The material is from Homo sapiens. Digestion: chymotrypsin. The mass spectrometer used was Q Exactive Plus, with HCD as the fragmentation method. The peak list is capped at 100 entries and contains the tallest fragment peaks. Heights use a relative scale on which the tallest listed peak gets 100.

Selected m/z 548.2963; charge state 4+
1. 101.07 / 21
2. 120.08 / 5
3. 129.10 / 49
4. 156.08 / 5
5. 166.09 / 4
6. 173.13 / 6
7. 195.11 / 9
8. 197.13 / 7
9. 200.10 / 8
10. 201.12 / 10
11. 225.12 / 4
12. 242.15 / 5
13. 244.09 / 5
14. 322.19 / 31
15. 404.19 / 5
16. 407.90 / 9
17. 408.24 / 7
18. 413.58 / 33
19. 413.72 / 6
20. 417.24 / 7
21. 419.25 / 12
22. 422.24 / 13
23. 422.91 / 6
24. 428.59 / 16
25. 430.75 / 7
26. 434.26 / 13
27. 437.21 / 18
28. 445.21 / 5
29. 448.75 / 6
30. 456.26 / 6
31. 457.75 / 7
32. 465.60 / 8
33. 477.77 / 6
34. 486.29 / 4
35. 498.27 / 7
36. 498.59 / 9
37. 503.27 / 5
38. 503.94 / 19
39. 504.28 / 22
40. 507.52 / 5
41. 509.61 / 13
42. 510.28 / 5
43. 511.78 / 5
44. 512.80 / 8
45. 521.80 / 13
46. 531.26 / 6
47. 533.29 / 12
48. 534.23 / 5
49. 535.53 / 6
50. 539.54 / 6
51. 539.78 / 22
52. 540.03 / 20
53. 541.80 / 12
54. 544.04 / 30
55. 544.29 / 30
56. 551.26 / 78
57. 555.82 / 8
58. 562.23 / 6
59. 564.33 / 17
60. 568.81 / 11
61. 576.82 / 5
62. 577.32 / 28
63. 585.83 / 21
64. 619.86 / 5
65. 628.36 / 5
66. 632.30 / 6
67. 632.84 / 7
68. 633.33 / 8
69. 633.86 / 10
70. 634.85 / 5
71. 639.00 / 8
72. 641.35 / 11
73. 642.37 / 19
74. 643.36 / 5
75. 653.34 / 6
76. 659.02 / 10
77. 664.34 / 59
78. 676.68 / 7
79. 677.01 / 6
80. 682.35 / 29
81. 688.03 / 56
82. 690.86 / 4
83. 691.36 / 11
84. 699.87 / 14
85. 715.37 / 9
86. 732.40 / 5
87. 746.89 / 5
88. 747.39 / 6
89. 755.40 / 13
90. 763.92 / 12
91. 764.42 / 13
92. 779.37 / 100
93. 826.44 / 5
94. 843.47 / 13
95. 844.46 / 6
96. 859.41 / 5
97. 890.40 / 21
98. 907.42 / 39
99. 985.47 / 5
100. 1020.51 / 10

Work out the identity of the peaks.
166.09 (y1), 322.19 (y2), 437.21 (y3), 551.26 (y4), 664.34 (y5), 779.37 (y6), 907.42 (y7), 1020.51 (y8), 659.02 (y16^3), 688.03 (y17^3), 843.47 (b7), 422.24 (b7^2), 486.29 (b8^2), 521.80 (b9^2), 585.83 (b10^2), 642.37 (b11^2), 428.59 (b11^3), 763.92 (b13^2), 509.61 (b13^3), 534.23 (y4-17), 890.40 (y7-17), 445.21 (y7-18^2), 826.44 (b7-17), 413.72 (b7-17^2), 477.77 (b8-17^2), 512.80 (b9-18^2), 576.82 (b10-18^2), 577.32 (b10-17^2), 633.86 (b11-17^2), 755.40 (b13-17^2), 544.04 (prec-17^4), 173.13 (SI-28 internal), 200.10 (AQ internal), 201.12 (SI internal), 242.15 (QL internal), 244.09 (QD internal), 101.07 (Imm-Q), 120.08 (Imm-F), 544.29 (prec-17^4 iso1), 764.42 (b13^2 iso1)

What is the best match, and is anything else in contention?
KSIRTQEKAQLQDLNDRF 0.99